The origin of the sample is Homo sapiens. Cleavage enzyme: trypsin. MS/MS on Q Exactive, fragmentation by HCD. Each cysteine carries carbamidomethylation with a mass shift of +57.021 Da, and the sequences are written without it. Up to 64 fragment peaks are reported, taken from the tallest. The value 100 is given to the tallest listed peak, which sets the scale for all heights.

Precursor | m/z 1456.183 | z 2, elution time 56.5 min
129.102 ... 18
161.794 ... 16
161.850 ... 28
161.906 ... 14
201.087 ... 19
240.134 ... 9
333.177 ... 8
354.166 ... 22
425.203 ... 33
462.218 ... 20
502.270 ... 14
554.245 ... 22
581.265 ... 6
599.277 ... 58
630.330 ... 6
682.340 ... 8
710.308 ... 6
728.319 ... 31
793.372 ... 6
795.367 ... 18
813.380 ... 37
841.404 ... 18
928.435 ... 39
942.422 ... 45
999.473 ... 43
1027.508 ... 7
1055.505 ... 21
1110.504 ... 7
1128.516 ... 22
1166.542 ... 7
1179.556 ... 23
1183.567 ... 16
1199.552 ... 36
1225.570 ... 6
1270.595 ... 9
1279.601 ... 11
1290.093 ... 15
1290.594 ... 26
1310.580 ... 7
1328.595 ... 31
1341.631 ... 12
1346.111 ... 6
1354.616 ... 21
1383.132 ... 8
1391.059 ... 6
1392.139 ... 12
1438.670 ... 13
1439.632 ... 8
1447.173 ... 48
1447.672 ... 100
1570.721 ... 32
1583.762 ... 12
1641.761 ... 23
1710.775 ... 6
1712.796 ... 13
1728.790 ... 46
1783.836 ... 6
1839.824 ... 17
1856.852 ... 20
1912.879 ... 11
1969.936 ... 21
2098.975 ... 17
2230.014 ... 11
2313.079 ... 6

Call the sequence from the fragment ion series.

With m/z 1456.183 and charge 2+, the precursor has a neutral mass of 2910.351 Da.

The y series is read from the C-terminus and starts from water plus a proton (19.018):
y? 333.177: +314.159 = a mass that would fit K + W
y? 462.218: +129.041 = E
y? 599.277: +137.059 = H
y? 728.319: +129.042 = E
y? 841.404: +113.085 = L/I
y? 928.435: +87.031 = S
y? 999.473: +71.038 = A
y? 1128.516: +129.043 = E
y? 1199.552: +71.036 = A
y? 1328.595: +129.043 = E
y? 1570.721: +242.126 = a mass that would fit E + L/I, or K + N
y? 1641.761: +71.040 = A
y? 1728.790: +87.029 = S
y? 1856.852: +128.062 = Q
y? 1969.936: +113.084 = L/I
y? 2098.975: +129.039 = E
y? 2230.014: +131.039 = M
End of the y ladder to MH+: 681.34 = a gap of unknown composition

b ions in order from the N-terminus, measured from a proton (1.007):
b? 354.166: +353.159 = a gap of unknown composition
b? 425.203: +71.037 = A
b? 554.245: +129.042 = E
b? 682.340: +128.095 = K
b? 813.380: +131.040 = M
b? 942.422: +129.042 = E
b? 1055.505: +113.083 = L/I
b? 1183.567: +128.062 = Q
b? 1270.595: +87.028 = S
b? 1341.631: +71.036 = A
b? 1583.762: +242.131 = a mass that would fit E + L/I, or K + N
b? 1712.796: +129.034 = E
b? 1783.836: +71.040 = A
b? 1912.879: +129.043 = E
b? 2313.079: +400.200 = a gap of unknown composition

Reading, N- to C-terminus: <gap 353.159>AEKMELQSA<gap 242.131>EAEASLEHE<gap 314.159> (unresolved stretches are given as masses). Mass does not tell L from I, so L stands for either.

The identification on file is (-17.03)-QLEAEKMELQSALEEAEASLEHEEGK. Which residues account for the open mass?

Gap 353.159 -> (-17.03)-QLE (353.159)
Gap 242.131 -> LE (242.127)
Gap 314.159 -> EGK (314.159)
Peptide mass: 2910.344 Da (calculated).

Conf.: high
Fragment ions:
1447.672	precursor-NH3^2+
599.277	y5
1447.173	precursor-H2O^2+
1728.790	y16
942.422	b8
999.473	y9
928.435	y8
813.380	b7
1199.552	y11
425.203	b4
1570.721	y14
1328.595	y12
728.319	y6
1290.594	b23^2+ isotope
1641.761	y15
1179.556	y21^2+
354.166	b3
1128.516	y10
554.245	b5
1055.505	b9
1969.936	y18
1354.616	b24^2+
1856.852	y17
462.218	y4
201.087	EA internal
129.102	y1-H2O
795.367	b7-H2O
841.404	y7
1839.824	y17-NH3
2098.975	y19
1183.567	b10
1290.093	b23^2+
502.270	KMEL internal
1712.796	b15
1392.139	y25-NH3^2+
1341.631	b12
1583.762	b14
2230.014	y20
1279.601	y23^2+
1912.879	b17
1270.595	b11
682.340	b6
1439.632	y13-H2O
1383.132	b25^2+
333.177	y3
1027.508	a9
1310.580	y12-H2O
1166.542	b10-NH3
1110.504	y10-H2O
1783.836	b16
1225.570	b22^2+
1710.775	y16-H2O
581.265	y5-H2O
2313.079	b21
1346.111	b24-NH3^2+
710.308	y6-H2O